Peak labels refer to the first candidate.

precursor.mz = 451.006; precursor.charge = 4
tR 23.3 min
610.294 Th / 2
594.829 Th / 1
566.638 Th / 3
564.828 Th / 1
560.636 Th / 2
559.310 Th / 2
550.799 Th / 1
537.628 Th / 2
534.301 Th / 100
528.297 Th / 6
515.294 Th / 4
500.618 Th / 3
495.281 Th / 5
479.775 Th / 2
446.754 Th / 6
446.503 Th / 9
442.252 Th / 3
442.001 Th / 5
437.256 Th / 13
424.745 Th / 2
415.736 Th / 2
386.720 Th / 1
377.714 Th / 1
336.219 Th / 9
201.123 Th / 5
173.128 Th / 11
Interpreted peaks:
a2: 173.13
b2: 201.12
b8-H2O++: 377.71
b8++: 386.72
precursor-H2O++++: 446.50
precursor-NH3++++: 446.75
y9++: 479.78
y15+++: 500.62
b5: 515.29
y16+++: 534.30
y11++: 564.83
Best hit: SITGRGTVATGRVERGAL
Estimated confidence: 90%
Modified residues: none | Calculated monoisotopic mass: 1799.9966 Da | Intensity explained: 71% | Bond coverage: 6 of 17 | Source protein: Elongation factor Tu, chloroplastic (tufA, P17746) | Location: 230-247 | Taxon: Chlamydomonas reinhardtii | Measured neutral mass: 1799.995 Da

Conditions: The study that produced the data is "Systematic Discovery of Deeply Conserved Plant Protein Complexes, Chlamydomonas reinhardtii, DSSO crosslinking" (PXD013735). Organism of origin: Chlamydomonas reinhardtii. Experimental condition: run type: fraction series; strain: UTEX 90; material: whole-cell native extract; treatment: DSSO crosslinking (0.5 mM, 1 hour); extract: size exclusion chromatography fraction of native extract; fraction: SEC fraction 14. The proteins underwent chymotrypsin digestion. Setup: Orbitrap Fusion Lumos, CID.